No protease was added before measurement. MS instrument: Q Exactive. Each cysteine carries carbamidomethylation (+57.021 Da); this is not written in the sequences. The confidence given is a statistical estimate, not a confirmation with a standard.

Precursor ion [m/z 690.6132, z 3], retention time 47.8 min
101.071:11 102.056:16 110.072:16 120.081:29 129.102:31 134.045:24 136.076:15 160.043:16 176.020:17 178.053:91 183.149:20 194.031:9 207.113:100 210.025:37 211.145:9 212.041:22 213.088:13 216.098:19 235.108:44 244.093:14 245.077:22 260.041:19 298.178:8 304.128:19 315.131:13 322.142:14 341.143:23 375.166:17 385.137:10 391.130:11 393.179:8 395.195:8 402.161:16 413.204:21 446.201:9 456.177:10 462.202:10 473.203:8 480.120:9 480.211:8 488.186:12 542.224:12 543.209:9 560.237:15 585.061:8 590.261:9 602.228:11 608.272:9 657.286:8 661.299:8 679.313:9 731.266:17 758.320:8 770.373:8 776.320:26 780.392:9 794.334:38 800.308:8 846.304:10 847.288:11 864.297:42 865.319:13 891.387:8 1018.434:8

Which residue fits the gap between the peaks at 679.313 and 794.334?
Delta = 115.021; match: aspartate (D) (residue mass 115.027).

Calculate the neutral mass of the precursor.
From (m/z − 1.00728) × 3 we get 2068.818 Da.

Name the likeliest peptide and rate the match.
SFSASQADPLSDPDQM[+15.9949]NED
Assignment confidence: almost certain

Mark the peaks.
Q immonium 101.071 | E immonium 102.056 | F immonium 120.081 | y1 134.045 | int. PL-CO 183.149 | a2 207.113 | int. PL 211.145 | int. DP 213.088 | int. SQ 216.098 | b2 235.108 | int. DQ 244.093 | y2-H2O 245.077 | int. PLS 298.178 | b3-H2O 304.128 | int. QAD 315.131 | b3 322.142 | b4-H2O 375.166 | int. DQM[+15.9949] 391.130 | b4 393.179 | int. SQAD 402.161 | int. DPLS 413.204 | int. DPDQ 456.177 | b5-H2O 462.202 | b5 480.211 | int. PDQM[+15.9949] 488.186 | b6-H2O 590.261 | int. PDQM[+15.9949]N 602.228 | b6 608.272 | b7-H2O 661.299 | b7 679.313 | int. PDQM[+15.9949]NE 731.266 | b8-H2O 776.320 | b8 794.334 | y7-CH4SO 800.308 | y7-H2O 846.304 | y7-NH3 847.288 | y7 864.297 | b9 891.387